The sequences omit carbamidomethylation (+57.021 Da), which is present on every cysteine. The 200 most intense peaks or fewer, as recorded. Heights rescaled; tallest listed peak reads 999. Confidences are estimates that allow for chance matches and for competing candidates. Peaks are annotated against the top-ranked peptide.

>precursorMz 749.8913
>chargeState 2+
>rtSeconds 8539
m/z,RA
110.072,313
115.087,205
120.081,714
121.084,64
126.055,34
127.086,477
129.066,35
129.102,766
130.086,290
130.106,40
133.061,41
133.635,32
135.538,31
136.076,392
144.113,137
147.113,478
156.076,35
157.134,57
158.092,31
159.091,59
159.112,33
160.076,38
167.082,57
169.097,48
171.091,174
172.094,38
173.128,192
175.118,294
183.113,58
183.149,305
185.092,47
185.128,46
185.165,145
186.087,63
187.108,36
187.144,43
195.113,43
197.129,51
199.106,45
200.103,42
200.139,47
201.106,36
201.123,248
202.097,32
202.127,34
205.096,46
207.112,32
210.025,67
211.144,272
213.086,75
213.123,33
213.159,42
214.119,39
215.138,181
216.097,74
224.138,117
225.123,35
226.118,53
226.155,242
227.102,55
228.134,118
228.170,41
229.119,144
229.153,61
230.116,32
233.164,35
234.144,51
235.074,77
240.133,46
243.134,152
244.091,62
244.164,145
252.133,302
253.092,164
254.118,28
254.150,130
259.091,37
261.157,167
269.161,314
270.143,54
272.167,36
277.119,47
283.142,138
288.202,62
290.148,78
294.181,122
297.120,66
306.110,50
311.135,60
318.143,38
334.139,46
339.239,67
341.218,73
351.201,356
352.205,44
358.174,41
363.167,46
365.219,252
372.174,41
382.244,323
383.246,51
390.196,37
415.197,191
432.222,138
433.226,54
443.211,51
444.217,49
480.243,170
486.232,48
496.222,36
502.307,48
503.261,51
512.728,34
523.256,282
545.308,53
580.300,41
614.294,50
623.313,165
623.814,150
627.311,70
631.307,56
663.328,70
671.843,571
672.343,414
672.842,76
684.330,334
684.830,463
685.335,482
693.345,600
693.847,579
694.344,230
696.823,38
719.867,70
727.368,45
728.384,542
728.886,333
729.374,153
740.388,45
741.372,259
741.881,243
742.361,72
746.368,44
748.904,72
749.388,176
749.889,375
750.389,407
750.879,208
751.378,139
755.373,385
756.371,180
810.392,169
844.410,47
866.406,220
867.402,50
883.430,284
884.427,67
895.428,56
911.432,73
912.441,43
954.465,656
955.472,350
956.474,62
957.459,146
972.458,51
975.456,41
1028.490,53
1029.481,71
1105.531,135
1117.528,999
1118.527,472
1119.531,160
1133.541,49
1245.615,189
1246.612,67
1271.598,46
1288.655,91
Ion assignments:
120.081	imm F
121.084	imm F isotope
129.066	int. AG
129.102	a1
130.086	y1-NH3
130.106	a1 isotope
136.076	imm Y
147.113	y1
200.103	int. AQ
205.096	int. GF
226.155	a2
254.150	b2
277.119	int. FE
294.181	y2
334.139	int. GFE
351.201	y3
352.205	y3 isotope
363.167	int. YAQ
365.219	b3-NH3
382.244	b3
383.246	b3 isotope
480.243	y4
545.308	b4
623.313	y11^2+
623.814	y11^2+ isotope
627.311	y5
663.328	y12-NH3^2+
671.843	y12^2+
672.343	y12^2+ isotope
672.842	y12^2+ 2nd isotope
684.330	y6
727.368	b6-NH3
741.372	parent-NH3^2+
749.889	parent^2+
750.389	parent^2+ isotope
755.373	y7
756.371	y7 isotope
866.406	y8-NH3
867.402	y8-NH3 isotope
883.430	y8
884.427	y8 isotope
954.465	y9
955.472	y9 isotope
956.474	y9 2nd isotope
1117.528	y10
1118.527	y10 isotope
1119.531	y10 2nd isotope
1245.615	y11
1246.612	y11 isotope
Assignment: (+43.01)-LPKYAQAGFEGFK
How sure: 0.99
Modified residues: carbamylation on the N-terminus
Chemical formula: C71H103N17O19
Mass error: +4.3 ppm
Matched intensity: 45%
Protein match: U5 small nuclear ribonucleoprotein 200 kDa helicase (SNRNP200, O75643)
Protein positions: 467-479
Taxon: Homo sapiens
Order not shown by the fragments: none

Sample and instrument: Source organism: Homo sapiens. Conditions of this sample: strain: LoVo. Protein cleavage by trypsin. Frag. method: HCD.